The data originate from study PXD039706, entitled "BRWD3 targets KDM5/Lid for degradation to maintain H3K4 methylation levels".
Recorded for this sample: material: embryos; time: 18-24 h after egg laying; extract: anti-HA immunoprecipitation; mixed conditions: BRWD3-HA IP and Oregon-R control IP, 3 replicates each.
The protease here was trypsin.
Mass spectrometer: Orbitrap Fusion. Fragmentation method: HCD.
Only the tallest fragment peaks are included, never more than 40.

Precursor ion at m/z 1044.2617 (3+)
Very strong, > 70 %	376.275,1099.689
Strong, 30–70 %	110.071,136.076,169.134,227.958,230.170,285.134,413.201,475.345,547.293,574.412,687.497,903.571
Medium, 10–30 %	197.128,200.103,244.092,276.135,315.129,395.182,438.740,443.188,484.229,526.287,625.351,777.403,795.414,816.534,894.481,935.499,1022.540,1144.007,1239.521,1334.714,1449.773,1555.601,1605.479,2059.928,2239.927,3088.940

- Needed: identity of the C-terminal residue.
  Lysine, i.e. K.

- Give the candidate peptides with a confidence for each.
  HFQAPLTVQALQANEINGVPVSEIVVK[TMT6plex], probability 90%

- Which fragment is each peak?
  110.071: immonium H, 169.134: internal-VP-CO, 197.128: internal-VP, 200.103: internal-QA, 230.170: whole tag, 244.092: internal-NE, 276.135: internal-FQ, 285.134: b2, 315.129: internal-ANE, 376.275: y1, 395.182: b3-H2O, 413.201: internal-PVSE, 438.740: b8-H2O(2+), 443.188: internal-QANE, 475.345: y2, 484.229: b4, 526.287: internal-PVSEI, 547.293: b10(2+), 574.412: y3, 625.351: internal-PVSEIV, 687.497: y4, 777.403: b7-H2O, 795.414: b7, 816.534: y5, 894.481: b8, 903.571: y6, 1022.540: b9, 1099.689: y8, 1334.714: b12

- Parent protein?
  Female sterile (1) M3 (fs(1)M3, Q9W451), residues 880 to 906.

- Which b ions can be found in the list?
  b2, b4, b7, b8, b9, b10 and b12.

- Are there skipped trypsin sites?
  None present.

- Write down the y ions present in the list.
  y1, y2, y3, y4, y5, y6 and y8.